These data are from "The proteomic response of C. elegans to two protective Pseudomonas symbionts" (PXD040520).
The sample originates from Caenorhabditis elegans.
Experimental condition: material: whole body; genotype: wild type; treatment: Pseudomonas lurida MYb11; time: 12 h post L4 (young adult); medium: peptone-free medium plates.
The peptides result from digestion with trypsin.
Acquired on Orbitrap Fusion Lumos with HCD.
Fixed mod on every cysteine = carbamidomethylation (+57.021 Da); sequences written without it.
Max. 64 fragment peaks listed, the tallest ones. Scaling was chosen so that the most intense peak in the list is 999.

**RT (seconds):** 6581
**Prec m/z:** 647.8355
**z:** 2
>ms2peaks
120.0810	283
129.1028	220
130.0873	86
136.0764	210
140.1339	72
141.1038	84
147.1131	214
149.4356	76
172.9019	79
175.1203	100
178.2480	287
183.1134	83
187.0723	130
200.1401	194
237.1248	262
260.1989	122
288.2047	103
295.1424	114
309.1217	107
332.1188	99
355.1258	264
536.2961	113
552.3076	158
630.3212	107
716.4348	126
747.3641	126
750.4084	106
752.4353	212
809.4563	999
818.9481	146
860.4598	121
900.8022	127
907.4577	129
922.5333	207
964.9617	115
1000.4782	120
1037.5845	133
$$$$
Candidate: EGADIGSITYLR 99%
Calculated mass: 1293.6565 Da
Precursor error: -0.0 ppm
Bond coverage: 6 of 11
Source protein: Ubiquinone biosynthesis monooxygenase COQ6, mitochondrial (coq-6, O01884)
Protein positions: 380-391
Species: Caenorhabditis elegans
Observed mass: 1293.656 Da
Peak annotations:
m/z 136.0764: imm(Y)
m/z 175.1203: y1
m/z 187.0723: b2
m/z 288.2047: y2
m/z 355.1258: b4-H2O
m/z 752.4353: y6
m/z 809.4563: y7
m/z 922.5333: y8